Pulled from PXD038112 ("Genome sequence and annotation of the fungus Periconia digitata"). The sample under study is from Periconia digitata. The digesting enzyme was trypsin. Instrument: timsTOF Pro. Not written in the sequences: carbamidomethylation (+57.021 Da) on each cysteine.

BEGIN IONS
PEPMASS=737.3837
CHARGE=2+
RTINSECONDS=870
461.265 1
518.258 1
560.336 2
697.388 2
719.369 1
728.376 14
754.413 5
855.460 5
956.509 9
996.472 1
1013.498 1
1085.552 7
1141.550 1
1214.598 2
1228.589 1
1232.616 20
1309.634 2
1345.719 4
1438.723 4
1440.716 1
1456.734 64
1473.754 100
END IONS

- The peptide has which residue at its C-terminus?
  Residue: lysine (K).

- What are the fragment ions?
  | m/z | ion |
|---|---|
| 461.265 | y4 |
| 560.336 | y5 +V |
| 697.388 | y6 +H |
| 754.413 | y7 +G |
| 855.460 | y8 +T |
| 956.509 | y9 +T |
| 1085.552 | y10 +E |
| 1232.616 | y11 +F |
| 1345.719 | y12 +I |
| 518.258 | b4 |
| 1013.498 | b9 |
| 1141.550 | b10 +Q |
| 1228.589 | b11 +S |
| 1214.598 | y11-H2O |
| 996.472 | b9-NH3 |
| 1309.634 | b12-H2O |
| 728.376 | precursor-H2O 2+ |
| 1473.754 | precursor |

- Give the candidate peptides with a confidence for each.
  QIFETTGHVQSVK (99%)

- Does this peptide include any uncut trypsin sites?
  None were missed.

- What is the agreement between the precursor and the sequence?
  Expected m/z 737.3884; deviation -6.4 ppm.

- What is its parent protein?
  RRM domain-containing protein (PDIGIT_LOCUS5729, A0A9W4UC89), residues 103 to 115.

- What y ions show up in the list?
  y4, y5, y6, y7, y8, y9, y10, y11 and y12.